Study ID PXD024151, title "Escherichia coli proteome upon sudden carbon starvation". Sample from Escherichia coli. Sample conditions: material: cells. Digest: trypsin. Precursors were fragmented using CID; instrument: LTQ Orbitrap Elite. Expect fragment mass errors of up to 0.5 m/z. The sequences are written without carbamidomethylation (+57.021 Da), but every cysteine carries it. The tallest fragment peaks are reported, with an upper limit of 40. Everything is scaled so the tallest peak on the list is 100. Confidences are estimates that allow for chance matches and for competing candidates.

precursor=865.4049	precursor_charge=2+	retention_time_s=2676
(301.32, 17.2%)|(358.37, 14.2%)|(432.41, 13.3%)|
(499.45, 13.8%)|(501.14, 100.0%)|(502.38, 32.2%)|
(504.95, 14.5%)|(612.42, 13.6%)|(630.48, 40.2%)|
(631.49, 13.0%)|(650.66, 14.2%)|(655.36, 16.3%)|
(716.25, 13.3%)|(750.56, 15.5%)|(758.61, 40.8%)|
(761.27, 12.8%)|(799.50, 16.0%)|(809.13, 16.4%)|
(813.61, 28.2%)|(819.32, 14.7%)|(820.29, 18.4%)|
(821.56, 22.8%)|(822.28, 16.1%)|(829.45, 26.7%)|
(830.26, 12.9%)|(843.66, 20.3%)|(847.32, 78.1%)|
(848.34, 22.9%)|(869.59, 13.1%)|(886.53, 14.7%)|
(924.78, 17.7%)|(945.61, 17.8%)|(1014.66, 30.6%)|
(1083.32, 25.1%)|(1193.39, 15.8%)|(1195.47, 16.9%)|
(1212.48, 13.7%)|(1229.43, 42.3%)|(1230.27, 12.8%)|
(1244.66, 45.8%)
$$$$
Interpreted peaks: b2 (301.32), b3 (358.37), y5 (501.14), y6-H2O (612.42), y6 (630.48), y6 iso1 (631.49), b6 (716.25), y7 (758.61), y8-NH3 (869.59), y8 (886.53), y9 (1014.66), b10 (1229.43), b10 iso1 (1230.27), y11 (1244.66)
Peptide matches:
1. NWGQTEQQQEPSAAR, probability 99%
Modifications: none | Precursor mass error: +7.9 ppm | Matched intensity: 44% | Precursor neutral mass: 1728.795 Da | Termini: one end was not made by the enzyme